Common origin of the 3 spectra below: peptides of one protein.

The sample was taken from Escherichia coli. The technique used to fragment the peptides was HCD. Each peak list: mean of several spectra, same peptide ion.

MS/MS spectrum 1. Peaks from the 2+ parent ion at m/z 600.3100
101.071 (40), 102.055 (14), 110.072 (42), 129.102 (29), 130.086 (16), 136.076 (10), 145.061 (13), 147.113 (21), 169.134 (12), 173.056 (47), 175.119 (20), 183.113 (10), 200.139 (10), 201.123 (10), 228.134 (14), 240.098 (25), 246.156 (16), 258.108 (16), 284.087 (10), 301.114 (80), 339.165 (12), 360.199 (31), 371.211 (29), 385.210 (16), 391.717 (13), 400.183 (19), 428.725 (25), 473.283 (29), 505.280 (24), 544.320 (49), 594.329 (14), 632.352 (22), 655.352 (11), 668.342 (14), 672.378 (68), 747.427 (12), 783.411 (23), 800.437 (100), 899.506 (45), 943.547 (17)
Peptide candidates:
  [Carbamyl]-EQVQQALNAR (confidence 99%)
Peaks accounted for: 175.119 [y1 +R]; 246.156 [y2 +A]; 360.199 [y3 +N]; 473.283 [y4 +L]; 544.320 [y5 +A]; 672.378 [y6 +Q]; 800.437 [y7 +Q]; 899.506 [y8 +V]; 173.056 [b1 +[Carbamyl]-E]; 301.114 [b2 +Q]; 400.183 [b3 +V]; 655.352 [y6-NH3]; 783.411 [y7-NH3]; 284.087 [b2-NH3]; 145.061 [a1]; 200.139 [int QV-CO]; 228.134 [int QV]; 101.071 [Imm-Q]; 102.055 [Imm-E]

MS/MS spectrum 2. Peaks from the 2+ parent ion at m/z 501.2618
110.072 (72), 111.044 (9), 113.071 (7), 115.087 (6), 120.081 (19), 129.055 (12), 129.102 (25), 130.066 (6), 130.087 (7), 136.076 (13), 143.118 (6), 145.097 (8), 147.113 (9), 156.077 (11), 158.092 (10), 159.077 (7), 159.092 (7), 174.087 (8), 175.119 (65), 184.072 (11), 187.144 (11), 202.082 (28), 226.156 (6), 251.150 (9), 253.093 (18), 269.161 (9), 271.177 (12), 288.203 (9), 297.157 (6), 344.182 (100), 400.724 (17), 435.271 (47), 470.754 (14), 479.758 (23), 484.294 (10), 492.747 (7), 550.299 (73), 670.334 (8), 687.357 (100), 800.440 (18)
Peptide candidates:
  GT[Carbamyl]LHDFLR (confidence 99%)
Peaks accounted for: 175.119 [y1 +R]; 288.203 [y2 +L]; 435.271 [y3 +F]; 550.299 [y4 +D]; 687.357 [y5 +H]; 344.182 [y5^2]; 800.440 [y6 +L]; 400.724 [y6^2]; 202.082 [b2 +GT[Carbamyl]]; 158.092 [y1-NH3]; 271.177 [y2-NH3]; 670.334 [y5-NH3]; 184.072 [b2-H2O]; 297.157 [b3-H2O]; 174.087 [a2]; 492.747 [precursor-NH3^2]; 251.150 [int LH]; 253.093 [int HD]; 110.072 [Imm-H]; 120.081 [Imm-F]

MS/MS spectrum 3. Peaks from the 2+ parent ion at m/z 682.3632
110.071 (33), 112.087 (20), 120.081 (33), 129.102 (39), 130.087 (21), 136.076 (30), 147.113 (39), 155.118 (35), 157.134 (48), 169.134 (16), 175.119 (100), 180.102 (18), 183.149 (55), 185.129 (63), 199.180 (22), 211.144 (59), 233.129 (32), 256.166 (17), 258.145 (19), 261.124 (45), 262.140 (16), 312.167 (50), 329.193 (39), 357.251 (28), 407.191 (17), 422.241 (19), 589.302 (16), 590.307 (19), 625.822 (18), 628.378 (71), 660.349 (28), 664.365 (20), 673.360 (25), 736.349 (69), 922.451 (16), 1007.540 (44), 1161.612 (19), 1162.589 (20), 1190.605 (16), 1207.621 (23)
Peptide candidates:
  LAAETIDVSLPGR with a sodium ion in place of a proton (+21.982 Da) (unlocalised) (confidence 99%)
Peaks accounted for: 175.119 [y1 +R]; 329.193 [y3 +PG]; 628.378 [y6 +VSL]; 590.307 [y11^2]; 625.822 [y12^2 +A]; 185.129 [b2 +LA]; 256.166 [b3 +A]; 407.191 [b4 +E[Cation:Na]]; 736.349 [b7 +TID]; 922.451 [b9 +VS]; 312.167 [y3-NH3]; 157.134 [a2]; 673.360 [precursor-H2O^2]; 183.149 [int LP-CO]; 211.144 [int LP]; 112.087 [Imm-R-NH3]

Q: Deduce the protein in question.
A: Phenylalanine--tRNA ligase alpha subunit (pheS, P08312).

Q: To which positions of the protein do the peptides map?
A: EQVQQALNAR (65-74), LAAETIDVSLPGR (87-99), GTLHDFLR (225-232).

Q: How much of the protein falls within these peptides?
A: Sequence coverage is 9% (31 of 327 residues).